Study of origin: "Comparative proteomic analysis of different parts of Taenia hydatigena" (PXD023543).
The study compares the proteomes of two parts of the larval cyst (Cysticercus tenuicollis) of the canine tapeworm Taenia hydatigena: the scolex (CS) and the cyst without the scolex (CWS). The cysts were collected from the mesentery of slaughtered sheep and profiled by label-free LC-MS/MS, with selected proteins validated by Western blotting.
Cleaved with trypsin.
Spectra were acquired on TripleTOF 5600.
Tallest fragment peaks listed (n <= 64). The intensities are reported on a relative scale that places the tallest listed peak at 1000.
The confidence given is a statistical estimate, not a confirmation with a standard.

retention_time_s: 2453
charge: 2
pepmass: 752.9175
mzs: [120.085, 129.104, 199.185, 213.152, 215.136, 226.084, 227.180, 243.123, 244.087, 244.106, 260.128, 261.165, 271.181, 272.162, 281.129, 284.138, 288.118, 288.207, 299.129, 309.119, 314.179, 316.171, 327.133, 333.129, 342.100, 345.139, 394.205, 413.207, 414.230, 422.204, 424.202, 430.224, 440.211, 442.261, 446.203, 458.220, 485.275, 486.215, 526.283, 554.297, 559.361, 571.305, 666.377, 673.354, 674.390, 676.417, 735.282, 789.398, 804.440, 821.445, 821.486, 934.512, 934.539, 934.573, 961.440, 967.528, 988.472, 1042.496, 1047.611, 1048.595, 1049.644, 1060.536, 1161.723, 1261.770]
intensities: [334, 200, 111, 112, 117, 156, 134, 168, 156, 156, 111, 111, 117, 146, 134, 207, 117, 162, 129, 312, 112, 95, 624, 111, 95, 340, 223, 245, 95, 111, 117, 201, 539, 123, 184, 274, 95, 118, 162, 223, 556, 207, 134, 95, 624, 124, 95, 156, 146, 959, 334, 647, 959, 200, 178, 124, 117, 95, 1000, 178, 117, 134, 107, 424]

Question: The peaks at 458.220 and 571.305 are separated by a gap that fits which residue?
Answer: The match is leucine or isoleucine (L/I): gap 113.085, residue mass 113.084.

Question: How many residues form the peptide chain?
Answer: Its length is 13 residues.

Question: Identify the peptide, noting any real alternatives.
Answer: ENTLLLFDTAVLR
Conf.: confident
Next best: -

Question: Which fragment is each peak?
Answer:
226.084  b2-H2O
271.181  y2-NH3
272.162  internal TAV
288.118  internal DTA
288.207  y2
327.133  b3-H2O
345.139  b3
440.211  b4-H2O
458.220  b4
559.361  y5
571.305  b5
666.377  b6-H2O
674.390  y6
804.440  y7-NH3
821.445  y7
934.539  y8
1047.611  y9
1261.770  y11

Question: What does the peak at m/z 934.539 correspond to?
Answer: The peak at m/z 934.539 is y8: the last 8 residues (LFDTAVLR), charge 1+.

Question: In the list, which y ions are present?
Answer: y2, y5, y6, y7, y8, y9 and y11.

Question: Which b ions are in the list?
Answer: b3, b4 and b5.